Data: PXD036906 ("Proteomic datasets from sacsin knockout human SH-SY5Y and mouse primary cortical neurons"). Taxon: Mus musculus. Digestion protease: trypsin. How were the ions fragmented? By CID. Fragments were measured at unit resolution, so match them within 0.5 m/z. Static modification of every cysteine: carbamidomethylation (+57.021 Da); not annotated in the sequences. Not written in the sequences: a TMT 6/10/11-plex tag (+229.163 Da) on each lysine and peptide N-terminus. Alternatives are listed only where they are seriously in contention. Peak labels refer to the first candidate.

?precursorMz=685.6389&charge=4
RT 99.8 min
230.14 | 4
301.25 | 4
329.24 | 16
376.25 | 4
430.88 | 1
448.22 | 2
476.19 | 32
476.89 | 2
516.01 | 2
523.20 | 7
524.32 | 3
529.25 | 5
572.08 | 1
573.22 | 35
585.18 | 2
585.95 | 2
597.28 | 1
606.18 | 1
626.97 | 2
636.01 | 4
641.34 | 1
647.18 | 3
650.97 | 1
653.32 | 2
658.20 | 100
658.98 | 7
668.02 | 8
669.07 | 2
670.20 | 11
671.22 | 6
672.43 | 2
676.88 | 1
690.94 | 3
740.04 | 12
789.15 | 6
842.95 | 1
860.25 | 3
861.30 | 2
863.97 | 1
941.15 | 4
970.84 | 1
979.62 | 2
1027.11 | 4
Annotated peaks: 376.25 is y1 +K, 523.20 is y2 +F, 670.20 is y3 +F, 301.25 is b1 +A, 860.25 is b7, 585.18 is b10++ +PVL, 636.01 is b11++ +T, 653.32 is y3-NH3, 524.32 is y2 M+1, 671.22 is y3 M+1, 861.30 is b7 M+1
Candidate: AAATTSQPVLTSQQIETIFFK 90%
PTMs: only the fixed ones; Chemical formula: C119[13C]8H205N27[15N]2O37; Calculated mass: 2738.5260 Da; Precursor mass error: +0.2 ppm; Share of listed intensity explained: 15%; Cleavages seen: 7 of 20; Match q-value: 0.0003; Stretches of unproven order: A2-Q7, P8-L10, S12-I18